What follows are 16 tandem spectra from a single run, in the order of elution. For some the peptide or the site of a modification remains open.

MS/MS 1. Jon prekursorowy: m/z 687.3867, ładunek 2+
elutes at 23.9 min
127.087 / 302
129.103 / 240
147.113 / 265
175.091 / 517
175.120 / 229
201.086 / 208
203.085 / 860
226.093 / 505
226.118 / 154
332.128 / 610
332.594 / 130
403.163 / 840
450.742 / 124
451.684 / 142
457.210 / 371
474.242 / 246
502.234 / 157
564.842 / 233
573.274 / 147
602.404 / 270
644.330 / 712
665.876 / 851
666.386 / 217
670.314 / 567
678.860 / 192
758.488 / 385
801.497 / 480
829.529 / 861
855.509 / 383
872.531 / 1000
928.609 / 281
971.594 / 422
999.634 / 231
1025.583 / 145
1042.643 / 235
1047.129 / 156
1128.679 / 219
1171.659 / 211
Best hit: AMEAVAAQGK(+43.01)VKK (weak); or AMEAVAAQGKVK(+43.01)K (weak)
The site of the modification is ambiguous.
Measured neutral mass: 1372.759 Da
Fragment annotation under the best match:
y1-H2O 129.103
y1 147.113
a2 175.091
int. EA 201.086
b2 203.085
b3 332.128
b4 403.163
a5 474.242
b5 502.234
b6 573.274
y5 602.404
p-NH3++ 678.860
y7 801.497
y8-NH3 855.509
y8 872.531
y9 971.594
y10 1042.643
y11 1171.659

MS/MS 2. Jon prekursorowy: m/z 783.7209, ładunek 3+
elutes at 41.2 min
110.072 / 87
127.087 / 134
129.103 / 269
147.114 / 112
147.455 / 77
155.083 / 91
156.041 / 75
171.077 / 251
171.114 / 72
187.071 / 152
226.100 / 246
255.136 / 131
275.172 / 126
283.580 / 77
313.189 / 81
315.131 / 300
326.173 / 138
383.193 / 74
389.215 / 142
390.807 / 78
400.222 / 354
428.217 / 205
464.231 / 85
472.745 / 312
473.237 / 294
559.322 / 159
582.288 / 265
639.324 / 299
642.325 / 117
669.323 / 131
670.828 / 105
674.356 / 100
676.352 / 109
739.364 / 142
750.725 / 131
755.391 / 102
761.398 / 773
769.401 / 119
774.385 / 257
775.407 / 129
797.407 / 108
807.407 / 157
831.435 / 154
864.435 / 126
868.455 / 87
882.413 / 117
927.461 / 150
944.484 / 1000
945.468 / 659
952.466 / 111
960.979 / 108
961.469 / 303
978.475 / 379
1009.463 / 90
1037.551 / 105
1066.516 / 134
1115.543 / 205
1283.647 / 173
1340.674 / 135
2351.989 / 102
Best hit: GEAGLP(+15.99)GASGPVGPAGNP(+15.99)GTNGINGAK (moderate)
Measured neutral mass: 2348.141 Da
Fragment annotation:
y1-H2O 129.103
y1 147.114
b2 187.071
y3 275.172
b4 315.131
y4 389.215
a5 400.222
b5 428.217
y10-NH3++ 464.231
y10++ 472.745
y6 559.322
y14++ 642.325
b8 669.323
y15++ 670.828
y18++ 797.407
y9 831.435
y10-NH3 927.461
y10 944.484
y22-H2O++ 952.466
y22++ 961.469
b13 1066.516
y12 1115.543
y14 1283.647
y15 1340.674

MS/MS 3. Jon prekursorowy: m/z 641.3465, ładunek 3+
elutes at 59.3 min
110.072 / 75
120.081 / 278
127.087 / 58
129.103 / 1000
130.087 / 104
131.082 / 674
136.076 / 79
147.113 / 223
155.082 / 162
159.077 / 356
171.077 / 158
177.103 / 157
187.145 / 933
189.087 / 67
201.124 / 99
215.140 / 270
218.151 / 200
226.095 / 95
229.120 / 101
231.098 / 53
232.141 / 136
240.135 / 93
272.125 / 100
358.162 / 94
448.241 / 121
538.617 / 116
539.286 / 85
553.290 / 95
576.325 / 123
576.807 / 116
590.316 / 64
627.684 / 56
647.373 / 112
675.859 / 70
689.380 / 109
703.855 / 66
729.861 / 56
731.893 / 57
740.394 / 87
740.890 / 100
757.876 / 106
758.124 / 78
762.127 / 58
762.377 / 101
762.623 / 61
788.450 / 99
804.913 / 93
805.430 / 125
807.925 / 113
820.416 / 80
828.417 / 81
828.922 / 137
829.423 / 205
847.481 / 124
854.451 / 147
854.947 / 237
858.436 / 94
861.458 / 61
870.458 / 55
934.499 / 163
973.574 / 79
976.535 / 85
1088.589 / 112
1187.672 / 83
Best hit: TIVEEYVDGKVVS(+27.99)SQIK (weak); or TIVEEYVDGKVVSS(+27.99)QIK (weak)
The site of the modification is ambiguous.
Species: Pogona vitticeps | Measured neutral mass: 1921.018 Da
Fragment annotation under the best match:
y1-H2O 129.103
y1-NH3 130.087
Y immonium 136.076
y1 147.113
a2 187.145
b2 215.140
int. VDG 272.125
int. VEE 358.162
y5 590.316
y12++ 675.859
y6 689.380
y13++ 740.394
y13++ isotope 740.890
y7 788.450
y14++ 804.913
y15++ 854.451
y15++ isotope 854.947
y9 973.574
y10 1088.589
y11 1187.672

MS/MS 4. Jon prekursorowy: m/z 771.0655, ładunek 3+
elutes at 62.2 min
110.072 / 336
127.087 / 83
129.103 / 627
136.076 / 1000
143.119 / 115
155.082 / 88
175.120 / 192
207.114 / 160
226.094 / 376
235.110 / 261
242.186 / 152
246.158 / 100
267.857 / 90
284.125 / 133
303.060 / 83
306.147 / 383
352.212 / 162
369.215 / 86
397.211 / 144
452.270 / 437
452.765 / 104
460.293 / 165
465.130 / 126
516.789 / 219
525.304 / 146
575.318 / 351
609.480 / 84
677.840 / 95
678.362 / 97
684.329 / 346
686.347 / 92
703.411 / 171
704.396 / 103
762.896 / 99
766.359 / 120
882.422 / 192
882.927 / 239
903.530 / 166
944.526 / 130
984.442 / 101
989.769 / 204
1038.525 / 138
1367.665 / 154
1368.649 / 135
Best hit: YAALKSGELPSC(+57.02)ESLKDTIAR isolated at M+2 (strong)
Calculated mass: 2308.1733 Da | Species: Anolis carolinensis | Measured neutral mass: 2310.175 Da (M+2 peak)
Fragment annotation:
Y immonium 136.076
y1 175.120
a2 207.114
b2 235.110
int. LK 242.186
y2 246.158
b3 306.147
y6++ 352.212
int. GELP 397.211
y8++ 452.270
y4 460.293
y9++ 516.789
y5 575.318
y6 703.411
y8 903.530

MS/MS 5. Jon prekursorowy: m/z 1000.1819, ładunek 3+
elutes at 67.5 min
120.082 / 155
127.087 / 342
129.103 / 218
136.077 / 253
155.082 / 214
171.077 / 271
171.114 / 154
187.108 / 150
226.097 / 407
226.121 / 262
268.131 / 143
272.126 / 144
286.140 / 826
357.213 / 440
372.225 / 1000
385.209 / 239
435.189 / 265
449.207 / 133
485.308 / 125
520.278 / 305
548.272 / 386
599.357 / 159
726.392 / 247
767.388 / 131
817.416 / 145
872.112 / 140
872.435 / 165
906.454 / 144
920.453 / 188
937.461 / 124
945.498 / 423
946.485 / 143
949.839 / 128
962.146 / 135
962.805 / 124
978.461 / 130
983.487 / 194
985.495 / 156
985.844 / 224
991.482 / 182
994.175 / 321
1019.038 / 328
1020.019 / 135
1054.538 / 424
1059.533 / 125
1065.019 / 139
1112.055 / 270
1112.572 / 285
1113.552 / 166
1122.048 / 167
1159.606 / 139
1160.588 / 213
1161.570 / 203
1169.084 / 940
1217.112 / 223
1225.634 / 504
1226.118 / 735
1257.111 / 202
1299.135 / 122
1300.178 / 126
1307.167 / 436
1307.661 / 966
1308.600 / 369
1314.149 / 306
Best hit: LGDVYINDAFGTAHRAHSSMVGVNLPQK isolated at M+1 (very strong)
Calculated mass: 2996.4927 Da | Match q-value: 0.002 | Species: Pogona vitticeps | Measured neutral mass: 2997.524 Da (M+1 peak)
Fragment annotation:
F immonium 120.082
y1-H2O 129.103
Y immonium 136.077
b2 171.114
int. PQ 226.121
b3-H2O 268.131
int. GDV 272.126
b3 286.140
a4 357.213
y3 372.225
b4 385.209
int. GDVY 435.189
y4 485.308
a5 520.278
b5 548.272
y5 599.357
y18++ 945.498
y27+++ 962.146
p-NH3+++ 994.175
y19++ 1019.038
y20++ 1054.538
y21++ 1112.055
b21++ 1122.048
y11 1159.606
y22-NH3++ 1160.588
y22++ 1169.084
y23-NH3++ 1217.112
y23++ 1225.634
b24++ 1257.111
y24++ 1307.167
y24++ isotope 1307.661

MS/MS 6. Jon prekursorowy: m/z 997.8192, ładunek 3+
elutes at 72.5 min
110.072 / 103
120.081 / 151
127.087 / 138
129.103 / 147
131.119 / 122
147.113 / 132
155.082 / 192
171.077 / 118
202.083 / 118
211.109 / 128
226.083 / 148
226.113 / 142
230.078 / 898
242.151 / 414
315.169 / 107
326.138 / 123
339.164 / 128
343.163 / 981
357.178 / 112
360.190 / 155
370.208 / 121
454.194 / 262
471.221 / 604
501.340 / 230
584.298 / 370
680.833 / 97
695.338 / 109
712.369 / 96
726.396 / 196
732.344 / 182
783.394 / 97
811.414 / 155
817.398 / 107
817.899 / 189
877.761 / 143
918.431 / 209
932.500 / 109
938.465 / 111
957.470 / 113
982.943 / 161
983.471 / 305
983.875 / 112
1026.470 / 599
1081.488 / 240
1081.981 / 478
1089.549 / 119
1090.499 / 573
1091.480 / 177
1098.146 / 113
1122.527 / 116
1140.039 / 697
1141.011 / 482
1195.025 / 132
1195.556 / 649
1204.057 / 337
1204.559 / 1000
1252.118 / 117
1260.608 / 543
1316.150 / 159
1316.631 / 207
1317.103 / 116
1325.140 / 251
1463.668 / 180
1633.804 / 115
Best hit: NDLQLQVQSESDAVSDAEERC(+57.02)DQLIK isolated at M+1 (strong)
Calculated mass: 2989.3935 Da | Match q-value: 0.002 | Species: Pogona vitticeps | Measured neutral mass: 2990.436 Da (M+1 peak)
Fragment annotation:
y1-H2O 129.103
y1 147.113
a2 202.083
b2 230.078
int. LQ 242.151
a3 315.169
b3-NH3 326.138
b3 343.163
int. DLQ 357.178
int. QLQ 370.208
b4-NH3 454.194
b4 471.221
y4 501.340
b5 584.298
b6-NH3 695.338
b6 712.369
y12++ 732.344
y14++ 817.398
y14++ isotope 817.899
y16++ 918.431
y7 932.500
y17++ 982.943
y18++ 1026.470
y19-H2O++ 1081.488
y19-NH3++ 1081.981
y19++ 1090.499
y20++ 1140.039
y21-NH3++ 1195.556
y21++ 1204.057
y21++ isotope 1204.559
y22++ 1260.608
y12 1463.668
y14 1633.804

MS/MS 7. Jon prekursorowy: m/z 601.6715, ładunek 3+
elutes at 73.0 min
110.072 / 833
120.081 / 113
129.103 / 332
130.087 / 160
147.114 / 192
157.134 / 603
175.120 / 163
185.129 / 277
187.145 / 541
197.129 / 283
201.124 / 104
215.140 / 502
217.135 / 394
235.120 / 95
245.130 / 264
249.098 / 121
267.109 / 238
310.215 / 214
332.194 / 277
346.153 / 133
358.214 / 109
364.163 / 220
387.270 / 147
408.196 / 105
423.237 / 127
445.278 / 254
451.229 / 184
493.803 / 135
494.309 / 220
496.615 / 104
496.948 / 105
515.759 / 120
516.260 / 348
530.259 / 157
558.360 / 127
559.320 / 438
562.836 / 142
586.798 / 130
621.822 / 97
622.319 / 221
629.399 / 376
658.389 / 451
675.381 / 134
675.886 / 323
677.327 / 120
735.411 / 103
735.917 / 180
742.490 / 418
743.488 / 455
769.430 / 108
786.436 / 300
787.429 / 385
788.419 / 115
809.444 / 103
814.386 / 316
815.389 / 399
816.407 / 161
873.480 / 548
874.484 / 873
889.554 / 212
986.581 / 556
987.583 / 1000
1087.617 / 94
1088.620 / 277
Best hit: ALEHPEHPFLAILGGAK isolated at M+3 (very strong)
Calculated mass: 1798.9730 Da | Species: Pogona vitticeps | Measured neutral mass: 1801.993 Da (M+3 peak)
Fragment annotation:
H immonium 110.072
F immonium 120.081
y1-H2O 129.103
y1-NH3 130.087
y1 147.114
a2 157.134
b2 185.129
y2-NH3 201.124
y4 332.194
int. EHP-H2O 346.153
int. PFL 358.214
int. EHP 364.163
a4 423.237
y5 445.278
b4 451.229
y10++ 493.803
y10++ isotope 494.309
y6 558.360
b11++ 621.822
b11++ isotope 622.319
y7 629.399
y13++ 675.381
y13++ isotope 675.886
b6 677.327
y14-NH3++ 735.411
y14-NH3++ isotope 735.917
y8 742.490
y8 isotope 743.488
b7 814.386
b7 isotope 815.389
y9 889.554

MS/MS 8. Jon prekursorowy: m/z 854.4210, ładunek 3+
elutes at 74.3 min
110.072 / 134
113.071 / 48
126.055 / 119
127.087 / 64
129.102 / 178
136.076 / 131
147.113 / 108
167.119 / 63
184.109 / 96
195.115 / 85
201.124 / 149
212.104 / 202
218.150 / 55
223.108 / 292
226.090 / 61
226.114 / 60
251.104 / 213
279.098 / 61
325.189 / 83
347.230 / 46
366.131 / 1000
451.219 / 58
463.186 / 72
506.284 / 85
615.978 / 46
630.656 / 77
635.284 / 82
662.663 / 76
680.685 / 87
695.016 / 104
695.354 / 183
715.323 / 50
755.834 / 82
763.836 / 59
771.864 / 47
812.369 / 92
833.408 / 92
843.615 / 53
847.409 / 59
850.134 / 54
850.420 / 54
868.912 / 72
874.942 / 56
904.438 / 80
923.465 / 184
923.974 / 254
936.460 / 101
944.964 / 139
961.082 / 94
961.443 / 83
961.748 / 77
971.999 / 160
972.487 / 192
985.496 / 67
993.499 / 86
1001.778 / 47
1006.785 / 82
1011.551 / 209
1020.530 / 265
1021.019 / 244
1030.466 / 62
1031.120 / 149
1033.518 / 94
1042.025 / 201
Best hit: no confident match
Measured neutral mass: 2560.241 Da

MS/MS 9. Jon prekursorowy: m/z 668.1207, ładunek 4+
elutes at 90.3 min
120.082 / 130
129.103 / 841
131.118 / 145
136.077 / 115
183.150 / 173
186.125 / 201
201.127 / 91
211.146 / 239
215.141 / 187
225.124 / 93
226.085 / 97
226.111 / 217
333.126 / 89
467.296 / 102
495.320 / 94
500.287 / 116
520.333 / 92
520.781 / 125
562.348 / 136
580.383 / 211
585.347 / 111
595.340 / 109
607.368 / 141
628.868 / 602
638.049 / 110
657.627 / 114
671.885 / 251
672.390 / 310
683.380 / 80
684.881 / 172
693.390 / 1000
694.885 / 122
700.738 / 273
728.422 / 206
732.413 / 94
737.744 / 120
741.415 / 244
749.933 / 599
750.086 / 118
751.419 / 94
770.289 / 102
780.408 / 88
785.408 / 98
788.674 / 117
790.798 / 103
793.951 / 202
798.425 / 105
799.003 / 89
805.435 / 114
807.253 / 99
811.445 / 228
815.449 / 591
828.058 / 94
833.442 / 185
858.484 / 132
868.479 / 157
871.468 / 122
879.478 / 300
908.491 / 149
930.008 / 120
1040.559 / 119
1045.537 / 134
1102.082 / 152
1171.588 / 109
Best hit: AGKPIIC(+57.02)ATQMLESMIK(+43.01)KPRPTR (very weak); or AGKPIIC(+57.02)ATQMLESMIKK(+43.01)PRPTR (very weak)
The site of the modification is ambiguous.
Measured neutral mass: 2668.454 Da
Fragment annotation under the best match:
int. PI-CO 183.150
int. GK 186.125
int. PI 211.146
b5 467.296
y12+++ 500.287
b10++ 520.781
b6 580.383
y9++ 585.347
y10++ 628.868
y11-NH3++ 684.881
y11++ 693.390
y12-NH3++ 741.415
y12++ 749.933
b8 811.445
y13++ 815.449
y14++ 879.478
y15++ 930.008
b10 1040.559
y17++ 1045.537
y18++ 1102.082
b11 1171.588

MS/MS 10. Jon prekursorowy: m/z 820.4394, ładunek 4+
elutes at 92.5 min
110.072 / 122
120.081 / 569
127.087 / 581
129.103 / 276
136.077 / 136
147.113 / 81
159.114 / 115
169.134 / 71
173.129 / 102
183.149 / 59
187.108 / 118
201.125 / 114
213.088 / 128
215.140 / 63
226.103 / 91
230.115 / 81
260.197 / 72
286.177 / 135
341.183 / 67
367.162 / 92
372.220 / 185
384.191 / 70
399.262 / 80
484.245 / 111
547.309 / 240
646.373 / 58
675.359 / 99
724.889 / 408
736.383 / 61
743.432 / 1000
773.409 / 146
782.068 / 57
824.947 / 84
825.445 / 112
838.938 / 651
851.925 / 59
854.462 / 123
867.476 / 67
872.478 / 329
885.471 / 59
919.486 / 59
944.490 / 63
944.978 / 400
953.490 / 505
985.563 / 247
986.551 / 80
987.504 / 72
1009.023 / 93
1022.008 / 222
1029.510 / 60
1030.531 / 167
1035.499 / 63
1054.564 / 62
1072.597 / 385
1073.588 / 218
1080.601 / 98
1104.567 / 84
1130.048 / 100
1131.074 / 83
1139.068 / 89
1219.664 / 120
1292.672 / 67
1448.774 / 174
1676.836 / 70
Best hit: none found
Measured neutral mass: 3277.728 Da

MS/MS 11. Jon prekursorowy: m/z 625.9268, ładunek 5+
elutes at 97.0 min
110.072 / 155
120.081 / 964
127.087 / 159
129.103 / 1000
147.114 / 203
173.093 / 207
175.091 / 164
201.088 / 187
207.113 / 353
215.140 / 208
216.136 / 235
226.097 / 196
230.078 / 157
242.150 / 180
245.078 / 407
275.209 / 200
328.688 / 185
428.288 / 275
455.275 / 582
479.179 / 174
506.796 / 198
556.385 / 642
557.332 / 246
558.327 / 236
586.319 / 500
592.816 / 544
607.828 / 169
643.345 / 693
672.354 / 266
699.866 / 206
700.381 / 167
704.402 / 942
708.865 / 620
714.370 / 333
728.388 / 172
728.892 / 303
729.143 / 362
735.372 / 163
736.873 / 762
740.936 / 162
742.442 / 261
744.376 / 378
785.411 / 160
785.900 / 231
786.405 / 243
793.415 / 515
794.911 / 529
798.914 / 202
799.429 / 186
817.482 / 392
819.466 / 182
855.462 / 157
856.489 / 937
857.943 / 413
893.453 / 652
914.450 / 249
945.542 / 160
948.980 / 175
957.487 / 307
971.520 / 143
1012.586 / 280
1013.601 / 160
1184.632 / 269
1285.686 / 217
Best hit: SKIVEFLQSFDEITAMTGDGVNDAPALKK isolated at M+1 (very strong)
Calculated mass: 3123.5798 Da | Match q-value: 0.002 | Measured neutral mass: 3124.598 Da (M+1 peak)
Fragment annotation:
F immonium 120.081
y1-H2O 129.103
y1 147.114
int. TA 173.093
int. IT 215.140
b2 216.136
int. ND 230.078
int. LQ 242.150
int. DE 245.078
y2 275.209
b4 428.288
int. SFDE 479.179
y10++ 506.796
y5 556.385
b5 557.332
y12++ 592.816
y13++ 643.345
y14-H2O++ 699.866
b6 704.402
y14++ 708.865
y15-H2O++ 735.372
y7 742.442
y15++ 744.376
y16-H2O++ 785.900
y16-H2O++ isotope 786.405
y16++ 794.911
b7 817.482
y8 856.489
b8 945.542
y10 1012.586
y12 1184.632
y13 1285.686

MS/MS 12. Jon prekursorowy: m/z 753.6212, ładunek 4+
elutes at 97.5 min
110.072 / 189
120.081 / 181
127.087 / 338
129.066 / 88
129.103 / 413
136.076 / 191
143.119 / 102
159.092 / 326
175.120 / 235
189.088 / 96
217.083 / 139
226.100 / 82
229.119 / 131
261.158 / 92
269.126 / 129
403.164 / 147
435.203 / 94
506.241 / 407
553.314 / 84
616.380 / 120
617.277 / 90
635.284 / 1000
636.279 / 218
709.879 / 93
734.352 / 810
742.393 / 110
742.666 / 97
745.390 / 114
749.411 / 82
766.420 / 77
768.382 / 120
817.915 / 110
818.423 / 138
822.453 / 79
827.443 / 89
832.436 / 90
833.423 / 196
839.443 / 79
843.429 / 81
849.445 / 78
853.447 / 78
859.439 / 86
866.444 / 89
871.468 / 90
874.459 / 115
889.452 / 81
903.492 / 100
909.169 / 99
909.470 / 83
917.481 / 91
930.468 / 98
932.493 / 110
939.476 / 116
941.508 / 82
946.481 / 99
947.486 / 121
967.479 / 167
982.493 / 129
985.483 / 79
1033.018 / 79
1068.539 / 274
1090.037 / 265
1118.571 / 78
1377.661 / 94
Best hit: TDWLDGK(+43.01)HVVFGHVIEGMNVVEAMER (moderate)
Measured neutral mass: 3010.456 Da
Fragment annotation:
H immonium 110.072
F immonium 120.081
W immonium 159.092
y1 175.120
a2 189.088
b2 217.083
int. LD 229.119
b3 403.164
y3 435.203
y4 506.241
y5-H2O 617.277
y5 635.284
y6 734.352
b13++ 768.382
b14++ 817.915
b14++ isotope 818.423
y7 833.423
b15++ 874.459
b16-NH3++ 930.468
b17++ 967.479
b18++ 1033.018
y19-NH3++ 1068.539
b19++ 1090.037
y12 1377.661

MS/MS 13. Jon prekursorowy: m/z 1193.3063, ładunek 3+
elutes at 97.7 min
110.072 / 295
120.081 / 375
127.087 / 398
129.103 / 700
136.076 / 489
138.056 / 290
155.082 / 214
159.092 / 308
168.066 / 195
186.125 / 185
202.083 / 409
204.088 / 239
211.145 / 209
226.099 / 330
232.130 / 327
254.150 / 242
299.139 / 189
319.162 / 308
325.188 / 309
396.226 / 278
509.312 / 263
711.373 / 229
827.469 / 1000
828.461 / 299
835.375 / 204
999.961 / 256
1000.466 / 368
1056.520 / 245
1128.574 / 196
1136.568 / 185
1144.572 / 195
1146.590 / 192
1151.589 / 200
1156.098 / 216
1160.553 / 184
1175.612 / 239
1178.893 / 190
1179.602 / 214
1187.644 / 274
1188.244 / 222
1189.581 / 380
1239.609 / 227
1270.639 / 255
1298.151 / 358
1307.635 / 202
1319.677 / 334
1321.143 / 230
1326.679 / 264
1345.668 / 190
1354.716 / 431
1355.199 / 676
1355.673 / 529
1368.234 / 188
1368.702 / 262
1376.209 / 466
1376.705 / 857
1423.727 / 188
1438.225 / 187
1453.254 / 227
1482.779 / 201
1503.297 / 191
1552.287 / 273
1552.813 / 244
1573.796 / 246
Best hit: WNTEDKVSHVSTGGGASLELLEGK(+43.01)VLPGVAALSNV (very weak); or WNTEDK(+43.01)VSHVSTGGGASLELLEGKVLPGVAALSNV (very weak); or (+43.01)-WNTEDKVSHVSTGGGASLELLEGKVLPGVAALSNV (very weak)
The site of the modification is ambiguous.
Measured neutral mass: 3576.897 Da
Fragment annotation under the best match:
H immonium 110.072
W immonium 159.092
y2 232.130
y3 319.162
y9 827.469
b25++ 1319.677
b26++ 1376.209
b26++ isotope 1376.705
b28++ 1453.254
b31++ 1573.796

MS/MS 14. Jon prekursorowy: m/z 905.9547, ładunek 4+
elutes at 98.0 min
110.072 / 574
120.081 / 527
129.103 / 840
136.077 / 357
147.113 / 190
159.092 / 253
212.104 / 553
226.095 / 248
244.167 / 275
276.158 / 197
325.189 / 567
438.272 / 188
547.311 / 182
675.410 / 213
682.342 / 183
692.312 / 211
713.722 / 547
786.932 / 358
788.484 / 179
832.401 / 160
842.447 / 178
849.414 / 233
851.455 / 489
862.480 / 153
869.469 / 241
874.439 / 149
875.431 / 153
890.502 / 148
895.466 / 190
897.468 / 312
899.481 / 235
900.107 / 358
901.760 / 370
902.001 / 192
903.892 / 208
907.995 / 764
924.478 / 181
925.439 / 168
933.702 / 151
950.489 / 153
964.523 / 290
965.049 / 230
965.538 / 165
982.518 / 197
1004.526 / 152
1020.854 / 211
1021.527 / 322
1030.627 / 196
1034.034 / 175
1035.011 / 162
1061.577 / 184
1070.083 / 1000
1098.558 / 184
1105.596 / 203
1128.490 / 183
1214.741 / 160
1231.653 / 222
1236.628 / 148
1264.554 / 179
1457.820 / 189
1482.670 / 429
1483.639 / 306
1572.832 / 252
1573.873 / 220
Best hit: YGKDATNVGDEGGFAPNILEN(+0.98)NEALELLKSAIEK (moderate); or YGKDATNVGDEGGFAPNILENN(+0.98)EALELLKSAIEK (very weak)
The site of the modification is ambiguous.
Species: Pogona vitticeps | Measured neutral mass: 3619.790 Da
Fragment annotation under the best match:
F immonium 120.081
y1-H2O 129.103
Y immonium 136.077
y1 147.113
int. PN 212.104
y2 276.158
int. PNI 325.189
int. PNIL 438.272
y5 547.311
y6 675.410
int. PNILEN(+0.98) 682.342
y19+++ 713.722
y14++ 786.932
y7 788.484
y15-H2O++ 842.447
b8 849.414
y15++ 851.455
y16-NH3++ 899.481
y16++ 907.995
y17++ 964.523
y9 1030.627
y19-NH3++ 1061.577
y19++ 1070.083
y20++ 1105.596
y11 1214.741
b13 1264.554
y13 1457.820
b15 1482.670
y14 1572.832

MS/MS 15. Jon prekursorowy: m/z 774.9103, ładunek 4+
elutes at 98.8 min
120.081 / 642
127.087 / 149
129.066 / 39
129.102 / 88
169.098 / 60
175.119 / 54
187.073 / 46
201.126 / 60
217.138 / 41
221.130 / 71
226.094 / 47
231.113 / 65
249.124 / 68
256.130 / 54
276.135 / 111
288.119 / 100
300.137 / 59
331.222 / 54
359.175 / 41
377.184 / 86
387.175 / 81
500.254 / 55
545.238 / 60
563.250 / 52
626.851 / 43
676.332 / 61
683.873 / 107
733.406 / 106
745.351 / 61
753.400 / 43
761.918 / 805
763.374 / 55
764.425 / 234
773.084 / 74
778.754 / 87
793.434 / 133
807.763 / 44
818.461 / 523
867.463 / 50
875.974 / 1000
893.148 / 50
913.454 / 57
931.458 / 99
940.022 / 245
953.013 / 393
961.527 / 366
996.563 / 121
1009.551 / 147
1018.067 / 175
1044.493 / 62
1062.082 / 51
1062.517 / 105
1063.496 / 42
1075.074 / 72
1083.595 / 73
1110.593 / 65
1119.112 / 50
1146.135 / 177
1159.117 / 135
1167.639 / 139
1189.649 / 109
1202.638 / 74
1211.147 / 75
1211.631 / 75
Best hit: GAFTGEISPAMIK(+43.01)DIGVNWVILGHSERR (strong)
Calculated mass: 3095.5975 Da | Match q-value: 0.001 | Species: Pogona vitticeps | Measured neutral mass: 3095.612 Da
Fragment annotation:
F immonium 120.081
b2 129.066
int. PA 169.098
y1 175.119
int. GE 187.073
int. IS 201.126
int. FT-CO 221.130
int. FT-H2O 231.113
int. FT 249.124
int. SPA 256.130
b3 276.135
int. TGE 288.119
int. PAM 300.137
y2 331.222
b4-H2O 359.175
b4 377.184
b6-H2O 545.238
b6 563.250
y10++ 626.851
b7 676.332
y11++ 683.873
y12++ 733.406
b8-H2O 745.351
y13-NH3++ 753.400
y13++ 761.918
b8 763.374
y20+++ 778.754
y21+++ 807.763
y14++ 818.461
y15-NH3++ 867.463
y15++ 875.974
b10-H2O 913.454
b10 931.458
y16-NH3++ 953.013
y16++ 961.527
y17-NH3++ 1009.551
y17++ 1018.067
b11-H2O 1044.493
y18-NH3++ 1075.074
y18++ 1083.595
y19-NH3++ 1110.593
y19++ 1119.112
y20-NH3++ 1159.117
y20++ 1167.639
y21-NH3++ 1202.638
y21++ 1211.147

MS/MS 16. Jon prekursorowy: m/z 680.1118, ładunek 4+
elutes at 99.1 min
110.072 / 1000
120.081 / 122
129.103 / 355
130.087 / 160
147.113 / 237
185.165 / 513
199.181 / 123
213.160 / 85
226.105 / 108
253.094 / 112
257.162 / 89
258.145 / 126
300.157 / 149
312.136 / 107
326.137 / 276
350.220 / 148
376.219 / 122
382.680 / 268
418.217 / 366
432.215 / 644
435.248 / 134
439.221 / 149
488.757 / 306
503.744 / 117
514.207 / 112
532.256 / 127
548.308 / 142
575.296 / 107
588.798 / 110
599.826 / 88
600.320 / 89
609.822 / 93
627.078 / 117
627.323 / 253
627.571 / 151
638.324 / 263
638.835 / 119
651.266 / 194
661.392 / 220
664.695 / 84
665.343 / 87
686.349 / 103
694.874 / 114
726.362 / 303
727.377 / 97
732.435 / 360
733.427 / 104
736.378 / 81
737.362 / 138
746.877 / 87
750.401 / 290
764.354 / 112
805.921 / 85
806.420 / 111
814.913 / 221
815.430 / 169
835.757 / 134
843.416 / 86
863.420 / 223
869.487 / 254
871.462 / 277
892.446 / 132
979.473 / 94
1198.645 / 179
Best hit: VIHDNFHIIEGLMT(+27.99)TVHAITATQK (weak); or VIHDNFHIIEGLMTT(+27.99)VHAITATQK (weak)
The site of the modification is ambiguous.
Species: Pogona vitticeps | Measured neutral mass: 2716.418 Da
Fragment annotation under the best match:
H immonium 110.072
F immonium 120.081
y1-H2O 129.103
y1-NH3 130.087
y1 147.113
a2 185.165
b2 213.160
int. HD 253.094
y2-H2O 257.162
y2-NH3 258.145
int. IEG 300.157
b3 350.220
y3 376.219
b7++ 432.215
y8++ 435.248
b8++ 488.757
int. HDNF 514.207
y5 548.308
y11++ 599.826
b10++ 609.822
b11++ 638.324
y6 661.392
y18+++ 664.695
y12++ 665.343
b18+++ 686.349
b12++ 694.874
b6 726.362
y7 732.435
y14++ 750.401
y15-H2O++ 805.921
y15-NH3++ 806.420
y15++ 814.913
y22+++ 835.757
b7 863.420
y8 869.487
y16++ 871.462
y11 1198.645

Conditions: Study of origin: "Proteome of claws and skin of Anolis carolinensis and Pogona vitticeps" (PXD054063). The study covers Anolis carolinensis and Pogona vitticeps. The sample: material: back skin. Protease used: trypsin. The spectra come from Orbitrap Exploris 480, and fragmentation was by HCD.